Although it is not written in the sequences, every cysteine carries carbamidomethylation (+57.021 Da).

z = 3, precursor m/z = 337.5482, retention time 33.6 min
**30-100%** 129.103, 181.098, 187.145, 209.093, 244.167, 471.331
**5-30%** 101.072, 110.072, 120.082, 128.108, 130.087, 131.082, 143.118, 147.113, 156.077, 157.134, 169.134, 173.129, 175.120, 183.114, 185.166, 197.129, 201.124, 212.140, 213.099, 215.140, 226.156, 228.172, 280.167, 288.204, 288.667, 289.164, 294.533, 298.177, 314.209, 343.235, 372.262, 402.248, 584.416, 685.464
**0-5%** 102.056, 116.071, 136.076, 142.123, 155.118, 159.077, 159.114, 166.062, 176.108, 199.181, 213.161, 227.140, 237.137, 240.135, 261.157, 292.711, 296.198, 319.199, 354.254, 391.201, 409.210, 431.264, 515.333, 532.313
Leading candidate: EPVTIVKPK [secure, 99%]
Calculated mass: 1009.6172 Da; Precursor error: +5.5 ppm; Explained intensity: 48%; Cleavages seen: 7 of 8; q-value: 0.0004; From protein: Altered inheritance of mitochondria protein 24, mitochondrial (AIM24, Q59L25); Residues: 332-340; Organism: Candida albicans; Neutral mass: 1009.623 Da
Ion assignments: 147.11: y1, 244.17: y2, 372.26: y3, 471.33: y4, 584.42: y5, 292.71: y5^2, 685.46: y6, 343.24: y6^2, 294.53: y8^3, 129.10: y1-H2O, 130.09: y1-NH3, 226.16: y2-H2O, 227.14: y2-NH3, 354.25: y3-H2O, 209.09: b2-H2O, 409.21: b4-H2O, 102.06: a1, 298.18: a3, 296.20: int VTI-H2O, 314.21: int VTI

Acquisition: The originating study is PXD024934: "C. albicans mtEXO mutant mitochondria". The sample derives from Candida albicans. Isolated mitochondria; filter-aided sample preparation with trypsin digestion on 30 kDa spin filters; LC-MS/MS on an LTQ Orbitrap Elite. Sample details: material: isolated mitochondria; extract: FASP trypsin digest. Protein cleavage by trypsin. The instrument in this experiment was LTQ Orbitrap Elite; ions were fragmented by HCD.